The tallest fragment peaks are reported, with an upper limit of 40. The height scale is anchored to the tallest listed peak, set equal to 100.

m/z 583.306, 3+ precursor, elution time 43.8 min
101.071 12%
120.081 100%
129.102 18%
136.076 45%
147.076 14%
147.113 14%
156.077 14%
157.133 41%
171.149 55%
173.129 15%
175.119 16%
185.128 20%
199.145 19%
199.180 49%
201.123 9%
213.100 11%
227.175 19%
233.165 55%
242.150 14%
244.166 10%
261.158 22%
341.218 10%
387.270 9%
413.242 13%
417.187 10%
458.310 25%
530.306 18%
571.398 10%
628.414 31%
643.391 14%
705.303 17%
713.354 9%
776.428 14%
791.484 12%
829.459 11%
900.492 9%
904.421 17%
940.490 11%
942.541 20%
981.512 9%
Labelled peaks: 136.076: imm(Y); 157.133: a2; 628.414: y6; 458.310: y4; 185.128: b2; 175.119: y1; 242.150: internal-GLA; 791.484: y7; 101.071: imm(Q); 244.166: a3; 341.218: internal-GLAV; 571.398: y5; 387.270: y3
Call: ALSDAADQANYGLAVLR - 0.90
PTMs: none
Formula: C75H122N22O26
Calculated monoisotopic mass: 1746.8901 Da
Intensity explained: 30%
Bonds covered: 7 of 16
Order not fixed by the main ion series: A1-L2, S3-N10, V15-L16

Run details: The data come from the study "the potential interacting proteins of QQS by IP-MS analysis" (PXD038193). The biological source of the sample is Arabidopsis thaliana. The sample: material: anthers; time: flower stage 12-15; genotype: QQS overexpression (35S:QQS-GFP); extract: anti-GFP immunoprecipitation. The digestion used trypsin. Recorded with HCD fragmentation (instrument: LTQ).